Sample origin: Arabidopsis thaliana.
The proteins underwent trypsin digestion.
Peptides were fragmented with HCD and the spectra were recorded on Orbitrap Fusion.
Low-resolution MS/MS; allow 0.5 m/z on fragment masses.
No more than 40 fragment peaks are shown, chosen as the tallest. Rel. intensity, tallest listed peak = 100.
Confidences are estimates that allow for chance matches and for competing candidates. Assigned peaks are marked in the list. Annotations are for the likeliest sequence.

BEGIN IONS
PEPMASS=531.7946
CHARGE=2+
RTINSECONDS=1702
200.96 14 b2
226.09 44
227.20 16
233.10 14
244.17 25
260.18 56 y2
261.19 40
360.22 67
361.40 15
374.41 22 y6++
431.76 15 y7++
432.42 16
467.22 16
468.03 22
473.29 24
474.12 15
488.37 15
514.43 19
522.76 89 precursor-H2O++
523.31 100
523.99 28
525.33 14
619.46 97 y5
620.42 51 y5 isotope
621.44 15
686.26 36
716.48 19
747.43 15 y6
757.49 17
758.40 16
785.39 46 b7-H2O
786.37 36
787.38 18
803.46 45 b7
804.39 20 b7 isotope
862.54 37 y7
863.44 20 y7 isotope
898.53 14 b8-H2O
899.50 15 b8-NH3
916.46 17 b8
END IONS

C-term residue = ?
K = lysine.

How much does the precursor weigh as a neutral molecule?
Taking the proton mass 1.00728 off the m/z and then multiplying by 2 gives 1061.575 Da.

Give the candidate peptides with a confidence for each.
#1 EADKPYVIK (confidence 99%)

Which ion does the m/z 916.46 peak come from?
The signal at m/z 916.46 is annotated b8: the first 8 residues (EADKPYVI), charge 1+.